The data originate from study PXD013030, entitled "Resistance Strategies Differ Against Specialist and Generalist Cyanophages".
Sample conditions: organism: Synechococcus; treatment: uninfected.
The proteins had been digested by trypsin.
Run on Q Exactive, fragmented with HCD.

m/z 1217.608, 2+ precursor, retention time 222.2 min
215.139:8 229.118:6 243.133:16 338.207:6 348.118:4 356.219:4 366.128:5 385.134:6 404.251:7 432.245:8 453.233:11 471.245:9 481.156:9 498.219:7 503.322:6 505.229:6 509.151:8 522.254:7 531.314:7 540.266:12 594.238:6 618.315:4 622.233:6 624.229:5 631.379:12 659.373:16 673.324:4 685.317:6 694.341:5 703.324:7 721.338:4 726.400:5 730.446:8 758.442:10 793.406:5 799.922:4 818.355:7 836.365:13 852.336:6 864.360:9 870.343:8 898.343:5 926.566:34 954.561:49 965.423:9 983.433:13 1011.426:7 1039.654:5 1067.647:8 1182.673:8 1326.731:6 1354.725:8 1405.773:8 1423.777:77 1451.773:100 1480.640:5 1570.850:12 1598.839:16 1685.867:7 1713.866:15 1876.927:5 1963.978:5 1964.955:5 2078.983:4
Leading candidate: ELLDSYDFPGDDIPVVQVS(+27.99)GLK - 0.85
Modified residues: formylation on S19
Molecular formula: C110H168N24O38
Cleavages seen: 15 of 21
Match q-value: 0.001
Residues the ladder does not order: E1-L2, G10-D11, P14-V15, S19-K22
Annotation:
  1451.773 y14
  954.561 y9
  659.373 y6
  243.133 b2
  1598.839 y15
  1713.866 y16
  983.433 b8
  836.365 b7
  540.266 b5-H2O
  453.233 b4-H2O
  758.442 y7
  965.423 b8-H2O
  481.156 int DSYD
  471.245 b4
  215.139 a2
  1182.673 y11
  1067.647 y10
  432.245 y4
  1354.725 y13
  498.219 int PGDDI
  531.314 y5
  818.355 b7-H2O
  703.324 b6-H2O
  385.134 int PGDD
  338.207 b3-H2O
  229.118 int LD
  366.128 int DSY
  1480.640 b13
  1963.978 y18
  1876.927 y17
  356.219 b3
  2078.983 y19
  799.922 y15++
  721.338 b6
  348.118 int DSY-H2O